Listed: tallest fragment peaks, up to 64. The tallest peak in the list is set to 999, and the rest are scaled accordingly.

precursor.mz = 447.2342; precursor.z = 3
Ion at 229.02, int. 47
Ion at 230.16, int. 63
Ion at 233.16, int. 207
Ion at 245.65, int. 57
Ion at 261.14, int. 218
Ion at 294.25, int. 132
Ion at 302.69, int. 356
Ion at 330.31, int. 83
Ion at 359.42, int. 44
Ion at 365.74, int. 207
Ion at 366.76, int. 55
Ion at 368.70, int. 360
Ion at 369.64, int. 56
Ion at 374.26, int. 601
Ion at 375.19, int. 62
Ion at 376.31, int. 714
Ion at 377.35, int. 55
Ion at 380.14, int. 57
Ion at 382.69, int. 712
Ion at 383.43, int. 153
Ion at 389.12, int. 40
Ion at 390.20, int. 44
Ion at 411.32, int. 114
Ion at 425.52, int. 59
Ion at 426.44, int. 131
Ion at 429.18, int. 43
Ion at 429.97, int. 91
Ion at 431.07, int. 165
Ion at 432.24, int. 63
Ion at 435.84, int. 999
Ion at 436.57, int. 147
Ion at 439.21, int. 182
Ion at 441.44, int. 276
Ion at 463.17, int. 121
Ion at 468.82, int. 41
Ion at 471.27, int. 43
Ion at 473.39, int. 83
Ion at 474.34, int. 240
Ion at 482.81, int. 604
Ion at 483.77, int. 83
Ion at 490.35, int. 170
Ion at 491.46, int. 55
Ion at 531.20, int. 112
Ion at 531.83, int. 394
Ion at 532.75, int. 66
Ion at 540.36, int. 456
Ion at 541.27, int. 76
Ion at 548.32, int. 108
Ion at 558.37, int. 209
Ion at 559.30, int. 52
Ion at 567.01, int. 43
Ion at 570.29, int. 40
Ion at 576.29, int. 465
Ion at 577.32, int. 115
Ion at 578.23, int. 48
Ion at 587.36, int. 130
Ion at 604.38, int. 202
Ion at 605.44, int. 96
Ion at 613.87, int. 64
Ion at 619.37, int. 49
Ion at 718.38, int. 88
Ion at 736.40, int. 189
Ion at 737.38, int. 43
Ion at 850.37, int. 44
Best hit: LFDSIC[Carbamidomethyl]NNK[TMT6plex] (very strong)
Modified residues: carbamidomethylation on C6 and a TMT 6/10/11-plex tag on K9; Precursor mass error: +0.2 ppm; Share of listed intensity explained: 56%; Bonds covered: 7 of 8; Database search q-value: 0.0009; Precursor neutral mass: 1338.681 Da
Peak annotations:
Ion at 229.02, int. 47 (none)
Ion at 230.16, int. 63 (none)
Ion at 233.16, int. 207 (a_2)
Ion at 245.65, int. 57 (y_2++)
Ion at 261.14, int. 218 (b_2)
Ion at 294.25, int. 132 (none)
Ion at 302.69, int. 356 (y_3++)
Ion at 330.31, int. 83 (none)
Ion at 359.42, int. 44 (none)
Ion at 365.74, int. 207 (none)
Ion at 366.76, int. 55 (none)
Ion at 368.70, int. 360 (b_6++)
Ion at 369.64, int. 56 (none)
Ion at 374.26, int. 601 (none)
Ion at 375.19, int. 62 (none)
Ion at 376.31, int. 714 (y_1)
Ion at 377.35, int. 55 (y_1 13C)
Ion at 380.14, int. 57 (none)
Ion at 382.69, int. 712 (y_4++)
Ion at 383.43, int. 153 (none)
Ion at 389.12, int. 40 (none)
Ion at 390.20, int. 44 (none)
Ion at 411.32, int. 114 (none)
Ion at 425.52, int. 59 (none)
Ion at 426.44, int. 131 (none)
Ion at 429.18, int. 43 (none)
Ion at 429.97, int. 91 (none)
Ion at 431.07, int. 165 (none)
Ion at 432.24, int. 63 (none)
Ion at 435.84, int. 999 (none)
Ion at 436.57, int. 147 (none)
Ion at 439.21, int. 182 (y_5++)
Ion at 441.44, int. 276 (prec-H2O+++)
Ion at 463.17, int. 121 (b_4)
Ion at 468.82, int. 41 (none)
Ion at 471.27, int. 43 (none)
Ion at 473.39, int. 83 (none)
Ion at 474.34, int. 240 (none)
Ion at 482.81, int. 604 (y_6++ or b_8++)
Ion at 483.77, int. 83 (none)
Ion at 490.35, int. 170 (y_2)
Ion at 491.46, int. 55 (y_2 13C)
Ion at 531.20, int. 112 (none)
Ion at 531.83, int. 394 (none)
Ion at 532.75, int. 66 (none)
Ion at 540.36, int. 456 (y_7++)
Ion at 541.27, int. 76 (none)
Ion at 548.32, int. 108 (none)
Ion at 558.37, int. 209 (b_5-H2O)
Ion at 559.30, int. 52 (b_5-H2O 13C)
Ion at 567.01, int. 43 (none)
Ion at 570.29, int. 40 (none)
Ion at 576.29, int. 465 (b_5)
Ion at 577.32, int. 115 (b_5 13C)
Ion at 578.23, int. 48 (none)
Ion at 587.36, int. 130 (y_3-NH3)
Ion at 604.38, int. 202 (y_3)
Ion at 605.44, int. 96 (y_3 13C)
Ion at 613.87, int. 64 (y_8++)
Ion at 619.37, int. 49 (none)
Ion at 718.38, int. 88 (b_6-H2O)
Ion at 736.40, int. 189 (b_6)
Ion at 737.38, int. 43 (b_6 13C)
Ion at 850.37, int. 44 (b_7)

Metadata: Species sampled: Homo sapiens. The proteins underwent trypsin digestion. Acquisition details: instrument Orbitrap Fusion, fragmentation CID. Fragment m/z values are accurate only to about 0.5.